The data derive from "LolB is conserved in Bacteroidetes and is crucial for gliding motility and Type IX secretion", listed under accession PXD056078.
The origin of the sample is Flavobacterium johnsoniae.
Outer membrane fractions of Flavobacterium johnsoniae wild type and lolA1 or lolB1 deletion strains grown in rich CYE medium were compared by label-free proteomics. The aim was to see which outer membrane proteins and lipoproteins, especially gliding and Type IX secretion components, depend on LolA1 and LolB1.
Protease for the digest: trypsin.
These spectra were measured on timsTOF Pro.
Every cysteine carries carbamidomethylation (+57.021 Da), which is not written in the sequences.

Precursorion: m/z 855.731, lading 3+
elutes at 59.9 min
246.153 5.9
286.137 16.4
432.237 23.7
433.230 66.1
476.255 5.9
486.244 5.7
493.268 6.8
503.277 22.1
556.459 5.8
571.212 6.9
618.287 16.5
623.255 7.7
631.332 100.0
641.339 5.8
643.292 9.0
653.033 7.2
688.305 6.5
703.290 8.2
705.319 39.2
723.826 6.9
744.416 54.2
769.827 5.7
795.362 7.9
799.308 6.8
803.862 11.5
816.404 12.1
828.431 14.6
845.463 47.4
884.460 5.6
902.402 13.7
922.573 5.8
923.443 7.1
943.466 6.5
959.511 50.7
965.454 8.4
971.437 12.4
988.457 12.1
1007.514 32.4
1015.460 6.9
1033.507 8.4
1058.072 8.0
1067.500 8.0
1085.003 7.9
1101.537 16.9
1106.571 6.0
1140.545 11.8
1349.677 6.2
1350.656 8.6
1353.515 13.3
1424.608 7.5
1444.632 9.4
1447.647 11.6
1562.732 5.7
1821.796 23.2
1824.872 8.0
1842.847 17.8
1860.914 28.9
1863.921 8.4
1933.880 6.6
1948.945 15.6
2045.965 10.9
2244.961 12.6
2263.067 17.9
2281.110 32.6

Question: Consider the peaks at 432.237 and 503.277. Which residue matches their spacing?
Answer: Subtraction gives 71.040, which matches the residue mass of alanine (A) (71.037).

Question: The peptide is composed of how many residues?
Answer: Number of residues: 22.

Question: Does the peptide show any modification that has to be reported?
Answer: No modification to report.

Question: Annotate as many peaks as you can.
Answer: 246.153 = y2 +AR | 432.237 = y3 +W | 503.277 = y4 +A | 631.332 = y5 +Q | 744.416 = y6 +I | 845.463 = y7 +T | 959.511 = y8 +N | 1106.571 = y9 +F | 1349.677 = y11 +EN | 1860.914 = y15 | 1140.545 = y19++ | 286.137 = b3 +DGI | 618.287 = b6 +FAN | 705.319 = b7 +S | 988.457 = b9 +PW | 1101.537 = b10 +I | 1821.796 = b16 | 828.431 = y7-NH3 | 1447.647 = y12-NH3 | 965.454 = y16-H2O++ | 2263.067 = y19-NH3 | 486.244 = b5-H2O | 688.305 = b7-NH3 | 971.437 = b9-NH3

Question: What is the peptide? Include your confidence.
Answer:
1. DGIFANSPWIDENFNTIQAWAR (fairly confident)

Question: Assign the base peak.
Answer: m/z 631.332, ion y5, the last 5 residues (QAWAR), charge 1+.

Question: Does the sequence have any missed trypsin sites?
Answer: No missed cleavages.